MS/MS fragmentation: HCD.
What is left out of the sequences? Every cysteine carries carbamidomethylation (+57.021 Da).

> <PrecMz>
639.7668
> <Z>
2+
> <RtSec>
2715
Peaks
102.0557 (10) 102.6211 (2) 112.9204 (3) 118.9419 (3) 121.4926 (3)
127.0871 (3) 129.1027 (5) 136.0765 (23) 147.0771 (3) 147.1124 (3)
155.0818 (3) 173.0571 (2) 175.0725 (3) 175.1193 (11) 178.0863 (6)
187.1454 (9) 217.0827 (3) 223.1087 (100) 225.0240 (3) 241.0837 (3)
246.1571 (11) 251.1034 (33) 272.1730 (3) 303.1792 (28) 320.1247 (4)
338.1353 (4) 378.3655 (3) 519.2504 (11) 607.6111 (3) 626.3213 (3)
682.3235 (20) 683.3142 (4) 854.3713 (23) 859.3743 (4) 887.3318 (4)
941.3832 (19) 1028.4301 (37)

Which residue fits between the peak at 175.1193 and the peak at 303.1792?
The separation is 128.0599, consistent with glutamine (Q) at residue mass 128.0586.

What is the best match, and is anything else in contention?
- SYSSGDYTDQR [0.99]

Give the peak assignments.
- 175.1193: y1
- 303.1792: y2
- 519.2504: y4
- 682.3235: y5
- 854.3713: y7
- 941.3832: y8
- 1028.4301: y9
- 251.1034: b2
- 338.1353: b3
- 320.1247: b3-H2O
- 223.1087: a2
- 147.0771: int. SS-CO
- 173.0571: int. GD
- 175.0725: int. SS
- 217.0827: int. TD
- 136.0765: Y immonium